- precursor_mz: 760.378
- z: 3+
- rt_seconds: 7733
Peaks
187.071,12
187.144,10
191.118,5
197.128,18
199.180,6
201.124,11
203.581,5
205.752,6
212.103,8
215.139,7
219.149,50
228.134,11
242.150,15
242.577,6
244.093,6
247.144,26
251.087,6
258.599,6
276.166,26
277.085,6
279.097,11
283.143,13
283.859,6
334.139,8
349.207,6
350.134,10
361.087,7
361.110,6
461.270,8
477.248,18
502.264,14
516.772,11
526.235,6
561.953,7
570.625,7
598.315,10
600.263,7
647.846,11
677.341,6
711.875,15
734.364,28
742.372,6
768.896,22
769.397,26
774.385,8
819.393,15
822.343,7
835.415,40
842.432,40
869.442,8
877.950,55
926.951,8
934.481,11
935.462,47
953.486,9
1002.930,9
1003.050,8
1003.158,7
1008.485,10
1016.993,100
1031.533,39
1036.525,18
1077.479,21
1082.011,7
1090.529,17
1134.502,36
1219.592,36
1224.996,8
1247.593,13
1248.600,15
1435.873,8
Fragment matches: 276.166 y(2) +TR | 502.264 y(4) +PE | 953.486 y(8) | 477.248 y(8)²⁺ | 598.315 y(10)²⁺ +IE | 647.846 y(11)²⁺ +V | 711.875 y(12)²⁺ +Q | 768.896 y(13)²⁺ +N | 842.432 y(14)²⁺ +F | 877.950 y(15)²⁺ +A | 935.462 y(16)²⁺ +D | 1016.993 y(17)²⁺ +Y | 1090.529 y(18)²⁺ +F | 247.144 b(2) +VF | 869.442 y(15)-NH3²⁺ | 926.951 y(16)-NH3²⁺ | 1008.485 y(17)-NH3²⁺ | 1082.011 y(18)-NH3²⁺ | 219.149 a(2) | 187.071 internal-DA | 228.134 internal-QV | 279.097 internal-YD | 334.139 internal-DAF | 350.134 internal-YDA | 769.397 y(13)²⁺ isotope
ID: VFYDAFNQVIEHGTRPETR [almost certain, 99%]
Modified residues: none; Calculated mass: 2278.1131 Da; Explained intensity: 51%; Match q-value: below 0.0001; Source protein: 7-cyano-7-deazaguanine synthase (queC, Q8KF00); Location: 137-155

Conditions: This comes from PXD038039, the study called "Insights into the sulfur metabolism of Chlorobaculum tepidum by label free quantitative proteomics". Species of origin: Chlorobaculum tepidum TLS. Conditions of this sample: material: whole cell lysate; time: 20 hours post incubation. enzyme=trypsin. Acquired with HCD fragmentation.